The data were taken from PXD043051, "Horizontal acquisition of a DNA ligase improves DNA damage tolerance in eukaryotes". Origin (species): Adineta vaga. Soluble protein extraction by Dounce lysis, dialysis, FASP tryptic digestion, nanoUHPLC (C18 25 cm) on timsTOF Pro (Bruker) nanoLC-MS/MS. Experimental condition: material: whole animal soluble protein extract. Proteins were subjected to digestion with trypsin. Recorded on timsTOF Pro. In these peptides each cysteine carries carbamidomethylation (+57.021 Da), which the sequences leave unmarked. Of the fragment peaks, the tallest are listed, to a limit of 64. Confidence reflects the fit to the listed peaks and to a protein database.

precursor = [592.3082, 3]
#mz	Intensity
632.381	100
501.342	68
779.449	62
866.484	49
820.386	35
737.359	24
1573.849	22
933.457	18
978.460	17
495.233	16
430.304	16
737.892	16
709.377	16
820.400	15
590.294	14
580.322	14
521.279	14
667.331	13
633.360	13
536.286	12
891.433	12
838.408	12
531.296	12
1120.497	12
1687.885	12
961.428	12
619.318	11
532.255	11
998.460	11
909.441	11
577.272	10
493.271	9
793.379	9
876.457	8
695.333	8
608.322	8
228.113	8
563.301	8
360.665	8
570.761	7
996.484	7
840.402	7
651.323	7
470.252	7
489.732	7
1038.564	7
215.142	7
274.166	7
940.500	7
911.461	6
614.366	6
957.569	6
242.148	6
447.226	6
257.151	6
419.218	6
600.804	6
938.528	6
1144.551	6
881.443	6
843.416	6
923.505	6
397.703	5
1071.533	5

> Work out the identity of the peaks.
- 430.304: y4
- 501.342: y5
- 632.381: y6
- 779.449: y7
- 866.484: y8
- 1038.564: y10
- 709.377: y13++
- 737.892: y14++
- 1573.849: y15
- 1687.885: y16
- 563.301: y16+++
- 495.233: b5
- 608.322: b6
- 737.359: b7
- 838.408: b8
- 909.441: b9
- 996.484: b10
- 360.665: b7-NH3++
- 820.400: b8-H2O
- 891.433: b9-H2O
- 978.460: b10-H2O
- 489.732: b10-H2O++
- 580.322: a6

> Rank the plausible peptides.
SNVGHLETASFMAGLLK [99%]